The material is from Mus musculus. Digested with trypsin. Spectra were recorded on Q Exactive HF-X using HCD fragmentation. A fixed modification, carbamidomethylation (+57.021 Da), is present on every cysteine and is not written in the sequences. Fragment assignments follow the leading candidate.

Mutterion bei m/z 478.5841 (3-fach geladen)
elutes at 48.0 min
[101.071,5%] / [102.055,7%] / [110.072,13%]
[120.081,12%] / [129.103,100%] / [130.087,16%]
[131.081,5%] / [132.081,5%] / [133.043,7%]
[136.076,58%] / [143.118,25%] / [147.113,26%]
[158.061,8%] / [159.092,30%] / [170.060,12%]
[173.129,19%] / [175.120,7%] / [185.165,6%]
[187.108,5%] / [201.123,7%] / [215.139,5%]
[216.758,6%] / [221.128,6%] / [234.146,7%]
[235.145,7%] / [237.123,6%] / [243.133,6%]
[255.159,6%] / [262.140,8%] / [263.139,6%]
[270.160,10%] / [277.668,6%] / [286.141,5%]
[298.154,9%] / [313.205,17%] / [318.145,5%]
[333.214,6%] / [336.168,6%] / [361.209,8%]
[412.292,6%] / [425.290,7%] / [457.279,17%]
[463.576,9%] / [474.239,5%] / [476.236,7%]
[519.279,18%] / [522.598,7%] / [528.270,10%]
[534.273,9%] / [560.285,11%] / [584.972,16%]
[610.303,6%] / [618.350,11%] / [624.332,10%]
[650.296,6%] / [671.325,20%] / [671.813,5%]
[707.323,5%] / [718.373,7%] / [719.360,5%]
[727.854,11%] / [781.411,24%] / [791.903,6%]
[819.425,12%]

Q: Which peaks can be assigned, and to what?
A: y1+ +K 147.113, y4+ +NCL 534.273, y5+ +H 671.325, y5++ 336.168, y7++ +YI 474.239, y9++ +AT 560.285, y10++ +K 624.332, y1-H2O+ 129.103, y1-NH3+ 130.087, b2-NH3+ 298.154, imm H 110.072, imm C(cam) 133.043, imm Y 136.076, imm W 159.092

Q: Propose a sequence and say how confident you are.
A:
* WKATYIHNCLK, firm, 99%
Probably co-isolated: TVKQPVYVADVSK, 3+, precursor 478.60. Ions: b2+ 201.123, y2+ 234.146, y3+ 333.214, b4+ 457.279, y5+ 519.279, y6+ 618.350, y7+ 781.411